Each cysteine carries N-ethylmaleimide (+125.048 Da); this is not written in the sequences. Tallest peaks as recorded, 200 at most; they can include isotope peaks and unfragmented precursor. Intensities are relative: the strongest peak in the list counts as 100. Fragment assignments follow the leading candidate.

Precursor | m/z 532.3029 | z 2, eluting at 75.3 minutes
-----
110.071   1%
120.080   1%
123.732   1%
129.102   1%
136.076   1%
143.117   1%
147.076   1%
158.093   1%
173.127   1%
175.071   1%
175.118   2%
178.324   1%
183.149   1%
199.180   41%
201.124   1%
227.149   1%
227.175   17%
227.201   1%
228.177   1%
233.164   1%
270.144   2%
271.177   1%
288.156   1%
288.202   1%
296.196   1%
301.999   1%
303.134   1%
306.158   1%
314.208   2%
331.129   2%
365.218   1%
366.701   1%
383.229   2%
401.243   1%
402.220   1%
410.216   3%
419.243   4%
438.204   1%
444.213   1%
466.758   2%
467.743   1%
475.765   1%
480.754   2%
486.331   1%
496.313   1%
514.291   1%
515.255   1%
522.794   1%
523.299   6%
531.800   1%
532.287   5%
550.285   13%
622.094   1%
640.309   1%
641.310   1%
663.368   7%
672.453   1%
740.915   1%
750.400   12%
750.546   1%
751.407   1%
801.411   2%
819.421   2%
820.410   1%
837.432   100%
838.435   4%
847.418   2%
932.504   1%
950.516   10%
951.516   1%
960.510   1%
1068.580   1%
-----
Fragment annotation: y1 +R at 175.118 | y2 +L at 288.202 | y3 +M at 419.243 | y4 +M at 550.285 | y5 +L at 663.368 | y6 +S at 750.400 | y7 +S at 837.432 | y8 +L at 950.516 | y8 2+ at 475.765 | b2 +LL at 227.175 | b3 +S at 314.208 | b4 +S at 401.243 | y1-NH3 at 158.093 | y2-NH3 at 271.177 | y3-NH3 at 402.220 | y6-H2O 2+ at 366.701 | y7-H2O at 819.421 | y7-NH3 at 820.410 | y7-H2O 2+ at 410.216 | y8-H2O at 932.504 | y8-H2O 2+ at 466.758 | b3-H2O at 296.196 | b4-H2O at 383.229 | b5-H2O at 496.313 | a2 at 199.180 | prec-H2O 2+ at 523.299 | SS-CO internal at 147.076 | LS-CO internal at 173.127 | SS internal at 175.071 | LS internal at 201.124 | LSS-H2O internal at 270.144 | LSS internal at 288.156 | b2 M+1 at 228.177 | y6 M+1 at 751.407 | y7 M+1 at 838.435 | y8 M+1 at 951.516
Match: LLSSLMMLR
Match confidence: high
Theoretical neutral mass: 1062.5930 Da
Precursor mass error: -1.6 ppm
Explained intensity: 88%
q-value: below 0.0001
Measured neutral mass: 1062.591 Da
Order taken from the database: none

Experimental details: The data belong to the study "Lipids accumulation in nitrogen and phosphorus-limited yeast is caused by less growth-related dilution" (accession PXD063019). Species in the dataset: Yarrowia lipolytica and Rhodotorula toruloides. Experimental condition: strain: IFO0880; material: cells; method: label-free data-dependent acquisition, Orbitrap Fusion Lumos. Enzyme: trypsin. These are HCD spectra.